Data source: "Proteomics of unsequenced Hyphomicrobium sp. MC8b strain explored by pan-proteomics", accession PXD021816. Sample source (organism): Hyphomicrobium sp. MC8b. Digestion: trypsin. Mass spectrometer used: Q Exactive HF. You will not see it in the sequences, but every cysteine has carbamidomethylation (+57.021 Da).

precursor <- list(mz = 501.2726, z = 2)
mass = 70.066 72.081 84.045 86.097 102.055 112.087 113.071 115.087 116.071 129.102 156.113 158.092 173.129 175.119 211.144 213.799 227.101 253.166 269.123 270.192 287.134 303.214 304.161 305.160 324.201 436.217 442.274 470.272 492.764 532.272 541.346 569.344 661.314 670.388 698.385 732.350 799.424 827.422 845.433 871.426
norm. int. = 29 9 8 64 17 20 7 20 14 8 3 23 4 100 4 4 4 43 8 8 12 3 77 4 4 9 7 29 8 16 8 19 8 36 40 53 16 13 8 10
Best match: LRAEVEER
Reliability: 99%
Elemental formula: C41H72N14O15 | Mass error: +0.5 ppm | Share of listed intensity explained: 84% | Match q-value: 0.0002 | Order not fixed by the main ion series: L1-R2
Fragment annotation: 175.119 -> y1 +R; 304.161 -> y2 +E; 532.272 -> y4 +VE; 661.314 -> y5 +E; 732.350 -> y6 +A; 270.192 -> b2 +LR; 470.272 -> b4 +AE; 569.344 -> b5 +V; 698.385 -> b6 +E; 827.422 -> b7 +E; 158.092 -> y1-NH3; 287.134 -> y2-NH3; 871.426 -> y7-NH3; 436.217 -> y7-NH3^2; 253.166 -> b2-NH3; 324.201 -> b3-NH3; 442.274 -> a4; 541.346 -> a5; 670.388 -> a6; 799.424 -> a7; 492.764 -> parent-NH3^2; 72.081 -> imm. V; 84.045 -> imm. E-H2O; 86.097 -> imm. L/I; 102.055 -> imm. E; 112.087 -> imm. R-NH3